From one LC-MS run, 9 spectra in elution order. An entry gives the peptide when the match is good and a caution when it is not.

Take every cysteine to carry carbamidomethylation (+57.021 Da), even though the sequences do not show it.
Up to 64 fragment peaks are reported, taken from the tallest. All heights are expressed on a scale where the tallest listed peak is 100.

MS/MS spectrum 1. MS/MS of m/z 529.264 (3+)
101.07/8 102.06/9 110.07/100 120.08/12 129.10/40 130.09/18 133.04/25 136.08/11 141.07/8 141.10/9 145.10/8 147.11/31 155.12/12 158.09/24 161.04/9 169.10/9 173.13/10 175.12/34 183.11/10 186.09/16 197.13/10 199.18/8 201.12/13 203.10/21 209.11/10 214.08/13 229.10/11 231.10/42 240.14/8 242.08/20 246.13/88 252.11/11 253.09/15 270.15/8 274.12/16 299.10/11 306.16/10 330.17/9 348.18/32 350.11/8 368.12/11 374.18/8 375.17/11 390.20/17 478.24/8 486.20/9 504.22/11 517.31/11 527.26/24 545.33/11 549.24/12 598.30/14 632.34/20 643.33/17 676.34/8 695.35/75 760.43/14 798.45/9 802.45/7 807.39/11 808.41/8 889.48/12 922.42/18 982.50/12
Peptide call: CLTEVSSLPAHNEK with an M+1 precursor [99%]
Protein match: Exportin (CRM1, A0A1D8PRR9) | Position in protein: 255-268 | Organism: Candida albicans
Peak identities: imm H 110.07, a2 246.13, y6 695.35, int. TE 231.10, y1-H2O 129.10, y6²⁺ 348.18, y1 147.11, a1 133.04, y4 527.26, int. TE-CO 203.10, y1-NH3 130.09, y3 390.20, b2 274.12, y5 598.30, int. SL 201.12, y9 982.50, int. PAHNE 549.24, b3 375.17, int. HN 252.11, int. AH 209.11, int. SL-H2O 183.11, int. PAH 306.16, int. SL-CO 173.13, b4-H2O 486.20, imm E 102.06, int. PA 169.10, int. PA-CO 141.10, int. TEV 330.17

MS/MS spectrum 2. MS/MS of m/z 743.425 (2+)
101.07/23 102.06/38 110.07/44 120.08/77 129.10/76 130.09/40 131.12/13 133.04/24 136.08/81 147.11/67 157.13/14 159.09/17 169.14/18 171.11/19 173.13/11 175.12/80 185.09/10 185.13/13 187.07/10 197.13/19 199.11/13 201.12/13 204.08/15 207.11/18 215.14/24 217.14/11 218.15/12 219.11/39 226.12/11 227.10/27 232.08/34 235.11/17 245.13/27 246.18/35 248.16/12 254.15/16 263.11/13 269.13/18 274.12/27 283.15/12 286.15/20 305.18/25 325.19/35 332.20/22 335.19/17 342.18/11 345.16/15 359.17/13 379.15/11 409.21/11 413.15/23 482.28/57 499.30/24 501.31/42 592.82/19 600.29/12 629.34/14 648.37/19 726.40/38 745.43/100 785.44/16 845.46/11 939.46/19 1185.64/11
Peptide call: LGLTSNIHFPVSAK with an M+2 precursor [98%]
Protein match: AP-3 complex subunit delta (APL5, A0A1D8PJJ8) | Position in protein: 572-585 | Organism: Candida albicans
Peak identities: imm F 120.08, y1-H2O 129.10, y1 147.11, imm H 110.07, y5 501.31, y1-NH3 130.09, y3 305.18, y6 648.37, b2 171.11, y7 785.44, y2-NH3 201.12, y2 218.15

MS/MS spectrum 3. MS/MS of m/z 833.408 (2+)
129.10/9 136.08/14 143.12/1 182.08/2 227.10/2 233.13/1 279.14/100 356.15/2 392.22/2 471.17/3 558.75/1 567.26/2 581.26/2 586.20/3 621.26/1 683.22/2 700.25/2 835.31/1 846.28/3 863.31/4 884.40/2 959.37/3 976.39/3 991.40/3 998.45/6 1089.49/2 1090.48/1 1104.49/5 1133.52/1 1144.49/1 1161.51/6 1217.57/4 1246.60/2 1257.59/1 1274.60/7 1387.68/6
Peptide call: AVKPEEDDNYLIPY [90%]
Protein match: Cytochrome b-c1 complex subunit 7, mitochondrial (QCR7, Q5ABS1) | Position in protein: 93-106 | Organism: Candida albicans
Peak identities: y2 279.14, imm Y 136.08, b11 1274.60, b10 1161.51, b9 998.45, b12 1387.68, int. PEEDD 586.20, int. PEED 471.17, int. PEEDDN 700.25, int. PEE 356.15, y3 392.22, int. PE 227.10, b10²⁺ 581.26, y1 182.08, b8 884.40, a11 1246.60, a10 1133.52, b10-NH3 1144.49, a2 143.12

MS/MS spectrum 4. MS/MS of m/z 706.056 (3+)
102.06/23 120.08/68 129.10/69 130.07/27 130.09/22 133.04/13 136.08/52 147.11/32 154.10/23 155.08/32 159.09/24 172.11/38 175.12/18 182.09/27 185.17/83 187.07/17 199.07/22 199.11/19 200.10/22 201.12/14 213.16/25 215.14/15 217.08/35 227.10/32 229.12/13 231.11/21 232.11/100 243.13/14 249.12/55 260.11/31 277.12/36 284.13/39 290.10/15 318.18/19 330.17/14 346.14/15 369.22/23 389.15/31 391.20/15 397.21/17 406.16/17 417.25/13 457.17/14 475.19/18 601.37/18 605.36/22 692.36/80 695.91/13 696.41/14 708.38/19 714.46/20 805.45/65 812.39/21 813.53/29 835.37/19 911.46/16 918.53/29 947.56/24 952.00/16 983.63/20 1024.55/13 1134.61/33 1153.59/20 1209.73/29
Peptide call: LVSSDIDYFKPVTIGVAYK with an M+1 precursor [35%]
Peak identities: a2 185.17, y1-H2O 129.10, imm F 120.08, imm Y 136.08, y1 147.11, b2 213.16, y9 947.56, b4-H2O 369.22, y1-NH3 130.09, y17²⁺ 952.00, y8-NH3²⁺ 417.25

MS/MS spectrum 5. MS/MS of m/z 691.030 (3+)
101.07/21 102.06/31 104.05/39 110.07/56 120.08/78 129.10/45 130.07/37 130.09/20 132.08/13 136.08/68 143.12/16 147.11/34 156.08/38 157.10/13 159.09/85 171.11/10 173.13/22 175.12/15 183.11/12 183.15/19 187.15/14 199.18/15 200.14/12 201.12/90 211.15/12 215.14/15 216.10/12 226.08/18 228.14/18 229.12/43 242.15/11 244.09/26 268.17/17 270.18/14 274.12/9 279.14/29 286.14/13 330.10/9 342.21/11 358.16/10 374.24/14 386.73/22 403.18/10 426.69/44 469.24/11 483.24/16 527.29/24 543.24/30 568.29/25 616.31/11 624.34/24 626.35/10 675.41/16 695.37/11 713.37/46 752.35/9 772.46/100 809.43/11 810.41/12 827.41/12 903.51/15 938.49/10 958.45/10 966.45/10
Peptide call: DLENAPLGLNEMPSTIQVK with an M+2 precursor [98%]
Protein match: Protein-serine/threonine kinase (PDK2, A0A1D8PTU9) | Position in protein: 64-82 | Organism: Candida albicans
Peak identities: y7 772.46, a2 201.12, y1-H2O 129.10, b2 229.12, imm M 104.05, y1 147.11, imm E 102.06, b5 543.24, int. PSTIQ 527.29, int. PLGLNE 624.34, y7²⁺ 386.73, imm Q 101.07, y1-NH3 130.09, int. PLG 268.17, y6 675.41, y8 903.51, y3 374.24, int. PST 286.14, b8 810.41, b3 358.16

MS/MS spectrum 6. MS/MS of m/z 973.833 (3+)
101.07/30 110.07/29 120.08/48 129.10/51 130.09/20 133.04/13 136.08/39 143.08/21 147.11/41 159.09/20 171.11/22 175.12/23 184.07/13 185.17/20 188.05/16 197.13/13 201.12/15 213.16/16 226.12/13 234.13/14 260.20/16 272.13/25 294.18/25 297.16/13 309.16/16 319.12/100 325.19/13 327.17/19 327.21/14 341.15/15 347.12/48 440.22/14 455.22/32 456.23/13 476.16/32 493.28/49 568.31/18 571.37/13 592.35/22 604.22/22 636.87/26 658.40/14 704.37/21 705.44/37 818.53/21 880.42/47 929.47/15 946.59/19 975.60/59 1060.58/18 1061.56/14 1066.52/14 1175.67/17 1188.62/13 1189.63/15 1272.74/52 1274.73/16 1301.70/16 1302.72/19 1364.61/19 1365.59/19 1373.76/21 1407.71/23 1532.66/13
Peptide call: CWEQIETNKDLDLPTQQILVAQFK with an M+2 precursor [75%]; alternatively CWEQIETN(deam)KDLDLPTQQILVAQFK with an M+1 precursor [25%]
Protein match: Protein SEY1 (SEY1, Q9C0L9) | Position in protein: 300-323 | Organism: Candida albicans
Peak identities, assuming the first: a2 319.12, y11 1272.74, y1-H2O 129.10, y4 493.28, imm F 120.08, b2 347.12, y1 147.11, y6 705.44, b3 476.16, imm Q 101.07, y11²⁺ 636.87, y2 294.18, y5 592.35, b4 604.22, int. VA 171.11, y7 818.53, imm W 159.09, y1-NH3 130.09, int. LV-CO 185.17, int. PTQ 327.17, y8 946.59, int. PTQQI 568.31, int. PTQ-H2O 309.16, int. LV 213.16, a1 133.04

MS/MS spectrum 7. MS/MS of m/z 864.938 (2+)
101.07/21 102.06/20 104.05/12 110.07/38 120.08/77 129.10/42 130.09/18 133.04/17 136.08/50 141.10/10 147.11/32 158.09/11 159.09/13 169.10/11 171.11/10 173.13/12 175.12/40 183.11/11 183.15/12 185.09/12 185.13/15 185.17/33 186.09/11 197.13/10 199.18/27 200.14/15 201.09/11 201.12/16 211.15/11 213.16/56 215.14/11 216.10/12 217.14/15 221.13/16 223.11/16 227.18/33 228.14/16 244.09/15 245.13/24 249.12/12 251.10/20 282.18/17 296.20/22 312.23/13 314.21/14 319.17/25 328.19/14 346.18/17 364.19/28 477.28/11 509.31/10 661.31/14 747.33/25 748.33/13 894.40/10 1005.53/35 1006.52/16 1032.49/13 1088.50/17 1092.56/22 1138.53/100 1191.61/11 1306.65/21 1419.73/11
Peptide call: LLSYLPFFPESDGSR with an M+1 precursor [99%]
Protein match: AB hydrolase-1 domain-containing protein (CAALFM_C704090CA, A0A1D8PRJ0) | Position in protein: 61-75 | Organism: Candida albicans
Peak identities: y10 1138.53, imm F 120.08, imm Y 136.08, y1 175.12, b2 227.18, int. LSY 364.19, a2 199.18, y7 747.33, y3 319.17, b3-H2O 296.20, imm E 102.06, int. LSY-H2O 346.18, b3 314.21, y1-NH3 158.09, b4 477.28, y8 894.40

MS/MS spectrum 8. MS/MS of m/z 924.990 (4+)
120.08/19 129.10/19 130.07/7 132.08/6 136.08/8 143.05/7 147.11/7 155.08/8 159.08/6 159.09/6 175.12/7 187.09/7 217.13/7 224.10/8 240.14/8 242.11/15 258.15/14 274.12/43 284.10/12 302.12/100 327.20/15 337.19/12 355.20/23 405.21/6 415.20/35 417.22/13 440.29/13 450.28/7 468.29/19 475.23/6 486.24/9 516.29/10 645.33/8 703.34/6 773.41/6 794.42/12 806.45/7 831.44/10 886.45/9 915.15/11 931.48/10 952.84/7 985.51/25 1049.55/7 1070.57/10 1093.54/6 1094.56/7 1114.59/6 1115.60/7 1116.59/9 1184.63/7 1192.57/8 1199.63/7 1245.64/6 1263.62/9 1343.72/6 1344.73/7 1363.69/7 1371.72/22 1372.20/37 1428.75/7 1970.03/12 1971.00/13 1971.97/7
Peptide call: DWIAPGSILPTFAVEKPPVVQVQEFDKVEGNER with an M+2 precursor [90%]
Protein match: Large ribosomal subunit protein mL38 (CAALFM_C203560CA, Q5AHD3) | Position in protein: 203-235 | Organism: Candida albicans
Peak identities: b2 302.12, a2 274.12, b3 415.20, y17²⁺ 985.51, int. EKP 355.20, y24²⁺ 1371.72, int. PGSIL 468.29, imm F 120.08, int. PGS 242.11, int. VVQ 327.20, int. EK 258.15, int. PTFA 417.22, int. EKP-H2O 337.19, b2-H2O 284.10, y17 1970.03, int. PTFAV 516.29, y7 831.44, y29³⁺ 1070.57, b4 486.24, int. EK-H2O 240.14, int. PTFAVE 645.33, int. PG 155.08, int. PGS-H2O 224.10, y18²⁺ 1049.55, y1 175.12, imm W 159.09, y6 703.34, y9 1093.54, y4 475.23

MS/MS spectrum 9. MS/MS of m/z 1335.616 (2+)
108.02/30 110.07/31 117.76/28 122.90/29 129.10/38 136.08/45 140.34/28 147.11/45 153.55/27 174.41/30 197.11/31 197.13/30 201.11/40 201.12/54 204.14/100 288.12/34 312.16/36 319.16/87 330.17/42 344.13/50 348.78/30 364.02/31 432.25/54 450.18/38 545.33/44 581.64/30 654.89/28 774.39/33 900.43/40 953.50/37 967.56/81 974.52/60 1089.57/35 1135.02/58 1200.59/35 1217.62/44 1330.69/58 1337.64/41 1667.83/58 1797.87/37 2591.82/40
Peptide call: LSEAPMDEESSYIQDSLNDILDGK with an M+1 precursor [99%]
Protein match: Altered inheritance of mitochondria protein 11 (AIM11, Q59LP6) | Position in protein: 125-148 | Organism: Candida albicans
Peak identities: y2 204.14, y3 319.16, y9 974.52, y20²⁺ 1135.02, y15 1667.83, y12 1330.69, b2 201.12, y4 432.25, int. PMD 344.13, y1 147.11, imm Y 136.08, y5 545.33, y11 1217.62, b3 330.17, y1-H2O 129.10, b3-H2O 312.16, y11-NH3 1200.59, y10 1089.57, int. SEA 288.12, y7 774.39

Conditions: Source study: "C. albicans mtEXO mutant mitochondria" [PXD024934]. The origin of the sample is Candida albicans. The proteins underwent trypsin digestion. Instrument: LTQ Orbitrap Elite, HCD.